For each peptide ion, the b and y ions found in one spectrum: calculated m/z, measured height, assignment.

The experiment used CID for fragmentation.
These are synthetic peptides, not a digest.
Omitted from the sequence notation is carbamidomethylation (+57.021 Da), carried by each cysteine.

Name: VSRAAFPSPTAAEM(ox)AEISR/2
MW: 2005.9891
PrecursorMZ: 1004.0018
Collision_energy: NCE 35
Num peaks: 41
343.2088 172 b3
375.2350 365 y3
414.2459 59 b4
457.2481 97 b9(2+)
485.2831 290 b5
497.2371 10 y9(2+)
504.2776 170 y4
543.2905 298 b11(2+)
547.7610 130 y10(2+)
575.3148 73 y5
596.2874 172 y11(2+)
632.3515 599 b6
639.8033 68 y12(2+)
643.3304 80 b13(2+)
688.3297 160 y13(2+)
716.8481 52 b14(2+)
722.3502 478 y6
729.4042 263 b7
752.3666 67 b15(2+)
797.3825 108 y15(2+)
816.4363 311 b8
816.8879 311 b16(2+)
832.9011 116 y16(2+)
873.4300 488 b17(2+)
913.4890 213 b9
916.9460 99 b18(2+)
954.4677 505 y18(2+)
993.4670 63 y9
1014.5367 75 b10
1085.5739 168 b11
1094.5146 114 y10
1156.6110 179 b12
1278.5995 8 y12
1285.6536 999 b13
1375.6522 868 y13
1503.7261 58 b15
1522.7206 173 y14
1593.7577 166 y15
1632.7687 373 b16
1664.7948 133 y16
1745.8527 24 b17

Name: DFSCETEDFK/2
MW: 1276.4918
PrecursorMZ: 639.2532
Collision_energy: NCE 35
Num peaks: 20
263.1026 259 b2
294.1812 251 y2
320.1529 5 y5(2+)
350.1347 112 b3
384.6742 5 y6(2+)
409.2082 166 y3
464.6895 71 y7(2+)
508.2055 355 y8(2+)
510.1653 63 b4
538.2507 183 y4
581.7397 71 y9(2+)
639.2079 4 b5
639.2985 4 y5
740.2556 75 b6
768.3410 292 y6
869.2982 91 b7
928.3717 369 y7
984.3251 129 b8
1015.4037 999 y8
1131.3936 135 b9

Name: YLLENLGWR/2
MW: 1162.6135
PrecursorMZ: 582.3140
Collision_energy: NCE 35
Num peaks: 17
175.1190 17 y1
277.1547 306 b2
361.1983 86 y2
390.2387 71 b3
418.2197 345 y3
444.2403 165 y7(2+)
500.7823 47 y8(2+)
519.2813 99 b4
531.3038 132 y4
633.3243 42 b5
645.3467 286 y5
746.4083 93 b6
774.3893 379 y6
803.4298 23 b7
887.4734 999 y7
989.5091 32 b8
1000.5574 27 y8

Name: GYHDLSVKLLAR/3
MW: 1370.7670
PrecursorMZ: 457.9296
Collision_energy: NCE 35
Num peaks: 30
175.1190 26 y1
179.5791 1 b3(2+)
180.1237 1 y3(2+)
221.0921 40 b2
236.6657 36 y4(2+)
237.0926 36 b4(2+)
246.1561 63 y2
300.7132 119 y5(2+)
350.2474 23 y6(2+)
358.1510 73 b3
359.2401 263 y3
393.7634 41 y7(2+)
450.3055 492 y8(2+)
450.7323 492 b8(2+)
472.3242 465 y4
473.1779 294 b4
507.8189 420 y9(2+)
563.8164 40 b10(2+)
576.3484 999 y10(2+)
586.2620 41 b5
599.3350 19 b11(2+)
600.4191 94 y5
673.2940 48 b6
699.4875 11 y6
772.3624 101 b7
786.5196 10 y7
899.6036 21 y8
900.4574 31 b8
1013.5414 2 b9
1014.6306 5 y9

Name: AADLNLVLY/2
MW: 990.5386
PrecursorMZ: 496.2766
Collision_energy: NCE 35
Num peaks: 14
143.0815 1 b2
182.0812 559 y1
258.1085 15 b3
295.1652 569 y2
371.1925 52 b4
394.2336 250 y3
485.2354 303 b5
507.3177 203 y4
598.3195 383 b6
621.3607 63 y5
697.3879 437 b7
734.4447 8 y6
810.4720 999 b8
849.4716 11 y7

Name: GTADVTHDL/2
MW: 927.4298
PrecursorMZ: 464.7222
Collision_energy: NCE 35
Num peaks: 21
132.1019 5 y1
159.0764 198 b2
230.1135 46 b3
243.1214 74 y4(2+)
247.1288 100 y2
292.6556 22 y5(2+)
345.1405 257 b4
350.1690 28 y6(2+)
384.1878 317 y3
385.6876 408 y7(2+)
399.1748 577 b8(2+)
436.2114 161 y8(2+)
444.2089 664 b5
485.2354 999 y4
545.2566 115 b6
584.3038 372 y5
682.3155 129 b7
699.3308 562 y6
770.3679 832 y7
797.3424 197 b8
871.4156 2 y8